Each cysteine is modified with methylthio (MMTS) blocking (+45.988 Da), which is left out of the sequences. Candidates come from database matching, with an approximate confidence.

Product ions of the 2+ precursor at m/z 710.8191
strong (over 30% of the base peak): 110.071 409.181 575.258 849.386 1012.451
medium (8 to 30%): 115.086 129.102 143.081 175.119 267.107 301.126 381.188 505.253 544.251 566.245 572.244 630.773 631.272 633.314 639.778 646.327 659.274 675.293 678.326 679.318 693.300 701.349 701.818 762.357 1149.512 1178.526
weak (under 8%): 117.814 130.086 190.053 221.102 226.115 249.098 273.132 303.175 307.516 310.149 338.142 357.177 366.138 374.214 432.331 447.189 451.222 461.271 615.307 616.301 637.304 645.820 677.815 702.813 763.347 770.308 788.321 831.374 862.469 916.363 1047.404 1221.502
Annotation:
175.119  y1
303.175  y2
374.214  y3
505.253  y4
633.314  y5
762.357  y6
849.386  y7
1012.451  y8
1149.512  y9
575.258  y9++
639.778  y10++
675.293  y11++
143.081  b2
409.181  b4
572.244  b5
659.274  b6
788.321  b7
916.363  b8
1047.404  b9
831.374  y7-H2O
566.245  y9-H2O++
630.773  y10-H2O++
631.272  y10-NH3++
770.308  b7-H2O
115.086  a2
381.188  a4
544.251  a5
701.818  p-H2O++
249.098  int EH-H2O
267.107  int EH
273.132  int HY-CO
301.126  int HY
338.142  int AEH
110.071  Imm-H
Possible identities:
  AAEHYSEQMAQR [99%]
Modifications: none
Calculated mass: 1419.6201 Da
Bonds covered: 11 of 11
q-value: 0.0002
Protein's organism: Rattus norvegicus
Stretches of unproven order: none

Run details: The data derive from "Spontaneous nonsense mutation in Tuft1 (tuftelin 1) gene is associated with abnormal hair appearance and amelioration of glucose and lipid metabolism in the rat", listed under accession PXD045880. The biological material was derived from Rattus norvegicus. Sample details: strain: BXH6 recombinant inbred; material: liver; genotype: Tuft1 nonsense mutant. The sample was digested using trypsin. Fragmentation by HCD; spectra measured on Orbitrap Exploris 480.